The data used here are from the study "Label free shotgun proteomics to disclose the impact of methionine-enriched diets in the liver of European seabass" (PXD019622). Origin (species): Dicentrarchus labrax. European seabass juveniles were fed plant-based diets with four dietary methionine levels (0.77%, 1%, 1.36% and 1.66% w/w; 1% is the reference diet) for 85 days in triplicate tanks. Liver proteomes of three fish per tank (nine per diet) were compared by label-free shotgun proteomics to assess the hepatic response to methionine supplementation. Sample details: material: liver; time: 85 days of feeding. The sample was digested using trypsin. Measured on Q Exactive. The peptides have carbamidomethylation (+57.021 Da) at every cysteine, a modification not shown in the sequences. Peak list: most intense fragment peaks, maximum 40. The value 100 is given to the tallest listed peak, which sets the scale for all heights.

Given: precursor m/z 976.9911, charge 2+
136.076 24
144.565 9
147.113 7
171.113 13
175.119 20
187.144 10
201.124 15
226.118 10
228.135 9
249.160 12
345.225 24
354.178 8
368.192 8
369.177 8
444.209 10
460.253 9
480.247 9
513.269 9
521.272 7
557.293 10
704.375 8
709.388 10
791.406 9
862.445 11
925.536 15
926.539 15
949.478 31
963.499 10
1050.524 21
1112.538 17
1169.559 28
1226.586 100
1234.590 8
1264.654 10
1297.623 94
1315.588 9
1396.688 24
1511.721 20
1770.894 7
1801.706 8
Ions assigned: 1226.586 = y12, 1297.623 = y13, 949.478 = y9, 1169.559 = y11, 1396.688 = y14, 345.225 = y3, 136.076 = immonium Y, 175.119 = y1, 1511.721 = y15, 1112.538 = y10, 171.113 = b2, 862.445 = y8, 709.388 = b8-18, 557.293 = b6, 791.406 = y7, 228.135 = internal GLG, 460.253 = y4, 704.375 = y6
First choice: LGLGTDVAGGYSASMLDAVR (confidence 0.99)
PTMs: none
Monoisotopic mass: 1951.9673 Da
Mass error: +0.2 ppm